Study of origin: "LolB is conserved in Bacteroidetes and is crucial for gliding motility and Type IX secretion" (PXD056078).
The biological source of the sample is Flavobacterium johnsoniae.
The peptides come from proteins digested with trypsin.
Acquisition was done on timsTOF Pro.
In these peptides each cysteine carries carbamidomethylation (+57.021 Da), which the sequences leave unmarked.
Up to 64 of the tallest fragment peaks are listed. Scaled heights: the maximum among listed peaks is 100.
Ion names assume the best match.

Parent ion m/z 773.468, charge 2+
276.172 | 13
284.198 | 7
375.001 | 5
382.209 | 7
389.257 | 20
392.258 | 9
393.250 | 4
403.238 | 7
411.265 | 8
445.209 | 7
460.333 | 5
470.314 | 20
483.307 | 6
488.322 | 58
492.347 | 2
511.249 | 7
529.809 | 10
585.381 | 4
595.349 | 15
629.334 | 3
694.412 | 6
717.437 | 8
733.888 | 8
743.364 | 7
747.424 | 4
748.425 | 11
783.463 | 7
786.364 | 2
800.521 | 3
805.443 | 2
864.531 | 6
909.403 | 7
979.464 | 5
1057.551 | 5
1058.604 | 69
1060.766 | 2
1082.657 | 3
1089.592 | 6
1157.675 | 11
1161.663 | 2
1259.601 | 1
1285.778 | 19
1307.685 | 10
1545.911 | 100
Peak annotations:
y7 747.424
y10 +PTI 1058.604
y10(2+) 529.809
y11 +V 1157.675
y12 +K 1285.778
b3 +IFK 389.257
b4 +V 488.322
b5 +P 585.381
b4-H2O 470.314
b10-H2O 1082.657
internal FK 276.172
Proposed peptides:
  IFKVPTIVTTVAEK | 0.90
PTMs: none; Chemical formula: C73H124N16O20; Calculated monoisotopic mass: 1544.9178 Da; Matched intensity: 44%; Precursor neutral mass: 1544.921 Da